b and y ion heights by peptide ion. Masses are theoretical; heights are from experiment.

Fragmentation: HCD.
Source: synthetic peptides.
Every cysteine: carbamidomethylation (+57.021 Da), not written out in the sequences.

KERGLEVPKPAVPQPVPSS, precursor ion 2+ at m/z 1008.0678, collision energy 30
```text
193.082; 18 [y2]
290.135; 676 [y3]
389.203; 11 [y4]
414.246; 31 [b3]
486.256; 264 [y5]
519.309; 14 [b9++]
567.835; 25 [b10++]
584.352; 19 [b5]
603.354; 23 [b11++]
614.314; 20 [y6]
651.874; 20 [y13++]
652.888; 165 [b12++]
701.414; 87 [b13++]
711.367; 390 [y7]
713.394; 164 [b6]
765.444; 317 [b14++]
810.436; 46 [y8]
812.462; 344 [b7]
813.970; 193 [b15++]
863.504; 1000 [b16++]
879.499; 20 [y17++]
909.515; 31 [b8]
912.031; 26 [b17++]
944.020; 13 [y18++]
955.547; 36 [b18++]
978.525; 86 [y10]
1037.610; 262 [b9]
1134.663; 18 [b10]
1203.673; 69 [y12]
1205.700; 66 [b11]
1302.742; 13 [y13]
1304.769; 409 [b12]
1401.821; 18 [b13]
1529.880; 26 [b14]
```

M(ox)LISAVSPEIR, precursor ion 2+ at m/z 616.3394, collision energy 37
```text
175.119; 144 [y1]
261.127; 431 [b2]
288.203; 253 [y2]
301.169; 2 [y5++]
374.211; 399 [b3]
417.246; 6 [y3]
461.243; 13 [b4]
486.280; 2 [y9++]
514.298; 123 [y4]
532.280; 6 [b5]
601.330; 221 [y5]
700.399; 209 [y6]
771.436; 210 [y7]
858.468; 1000 [y8]
971.552; 454 [y9]
1084.636; 41 [y10]
```

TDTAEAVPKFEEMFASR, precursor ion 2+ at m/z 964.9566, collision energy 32
```text
175.119; 32 [y1]
217.082; 46 [b2]
262.151; 13 [y2]
318.130; 59 [b3]
333.188; 13 [y3]
389.167; 52 [b4]
480.257; 14 [y4]
518.209; 70 [b5]
572.776; 10 [y9++]
589.246; 188 [b6]
611.297; 44 [y5]
621.303; 139 [y10++]
670.837; 26 [y11++]
688.315; 48 [b7]
706.356; 26 [y12++]
740.340; 37 [y6]
770.877; 11 [y13++]
806.395; 20 [y14++]
856.919; 58 [y15++]
869.382; 43 [y7]
914.433; 8 [y16++]
1016.451; 94 [y8]
1144.546; 45 [y9]
1189.573; 6 [b11]
1241.598; 1000 [y10]
1340.667; 107 [y11]
1411.704; 83 [y12]
1540.746; 44 [y13]
1611.784; 11 [y14]
```

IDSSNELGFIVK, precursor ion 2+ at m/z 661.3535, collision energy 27
```text
147.113; 454 [y1]
229.118; 1000 [b2]
246.181; 411 [y2]
316.150; 240 [b3]
359.265; 229 [y3]
676.439; 547 [y6]
805.482; 228 [y7]
919.525; 357 [y8]
1006.557; 267 [y9]
1093.589; 917 [y10]
1208.616; 765 [y11]
```

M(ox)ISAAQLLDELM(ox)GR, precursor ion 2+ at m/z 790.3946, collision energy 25
```text
175.119; 34 [y1]
232.140; 261 [y2]
261.127; 876 [b2]
348.159; 407 [b3]
379.176; 256 [y3]
419.196; 235 [b4]
490.233; 414 [b5]
492.260; 221 [y4]
545.782; 30 [y9++]
581.300; 32 [y10++]
616.819; 19 [y11++]
618.292; 341 [b6]
621.302; 269 [y5]
660.335; 110 [y12++]
716.877; 22 [y13++]
731.376; 434 [b7]
736.329; 859 [y6]
844.460; 197 [b8]
849.413; 1000 [y7]
959.487; 72 [b9]
962.498; 752 [y8]
1088.529; 75 [b10]
1090.556; 697 [y9]
1161.593; 630 [y10]
1201.613; 61 [b11]
1232.630; 408 [y11]
1319.662; 994 [y12]
1348.649; 54 [b12]
1405.670; 11 [b13]
1432.746; 23 [y13]
```

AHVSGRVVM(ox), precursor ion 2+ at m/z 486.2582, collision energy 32
```text
166.053; 94 [y1]
209.103; 1000 [b2]
308.172; 163 [b3]
403.735; 24 [b8++]
450.740; 178 [y8++]
577.313; 38 [y5]
664.345; 424 [y6]
763.413; 562 [y7]
```

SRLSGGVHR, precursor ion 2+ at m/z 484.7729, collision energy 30
```text
175.119; 1000 [y1]
244.140; 145 [b2]
363.206; 35 [y7++]
397.717; 111 [b8++]
525.289; 135 [y5]
612.321; 374 [y6]
657.368; 309 [b7]
725.405; 488 [y7]
794.427; 512 [b8]
```

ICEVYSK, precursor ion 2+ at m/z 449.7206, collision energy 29
```text
147.113; 84 [y1]
234.145; 218 [y2]
274.122; 141 [b2]
393.179; 89 [y6++]
397.208; 349 [y3]
403.165; 58 [b3]
496.277; 158 [y4]
502.233; 15 [b4]
625.319; 378 [y5]
785.350; 1000 [y6]
```

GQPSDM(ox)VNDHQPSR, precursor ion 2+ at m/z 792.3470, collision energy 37
```text
175.119; 112 [y1]
186.087; 453 [b2]
359.204; 1000 [y3]
487.262; 137 [y4]
550.251; 115 [y9++]
624.321; 942 [y5]
699.807; 436 [y12++]
739.348; 135 [y6]
853.391; 555 [y7]
952.460; 155 [y8]
```

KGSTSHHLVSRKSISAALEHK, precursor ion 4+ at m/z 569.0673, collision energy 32
```text
147.113; 897 [y1]
186.124; 49 [b2]
284.172; 307 [y2]
368.180; 288 [b7++]
424.722; 76 [b8++]
506.955; 60 [b14+++]
559.325; 557 [y15+++]
583.324; 129 [b17+++]
597.336; 73 [y5]
598.294; 422 [b6]
621.018; 74 [b18+++]
663.878; 114 [y12++]
696.715; 148 [y19+++]
709.719; 357 [b20+++]
713.412; 422 [y13++]
715.722; 1000 [y20+++]
755.405; 92 [y7]
769.954; 495 [y14++]
838.484; 195 [y15++]
995.545; 169 [b19++]
```

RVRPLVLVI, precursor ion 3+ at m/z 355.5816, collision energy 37
```text
132.102; 837 [y1]
255.169; 64 [b4++]
256.177; 58 [b2]
311.711; 857 [b5++]
361.245; 1000 [b6++]
412.278; 74 [b3]
417.787; 460 [b7++]
622.415; 159 [b5]
721.483; 291 [b6]
834.567; 79 [b7]
```

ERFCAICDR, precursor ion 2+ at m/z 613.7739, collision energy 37
```text
175.119; 1000 [y1]
286.151; 160 [b2]
290.146; 102 [y2]
297.129; 26 [b4++]
332.647; 21 [b5++]
397.668; 23 [y6++]
433.219; 34 [b3]
450.177; 266 [y3]
471.202; 14 [y7++]
549.253; 520 [y8++]
563.261; 251 [y4]
593.250; 100 [b4]
634.298; 398 [y5]
664.287; 304 [b5]
777.371; 216 [b6]
794.328; 388 [y6]
937.402; 52 [b7]
941.397; 488 [y7]
1052.429; 308 [b8]
```

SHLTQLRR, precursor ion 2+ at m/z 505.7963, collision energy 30
```text
175.119; 835 [y1]
225.098; 1000 [b2]
338.182; 365 [b3]
673.410; 110 [y5]
786.494; 131 [y6]
836.474; 317 [b7]
```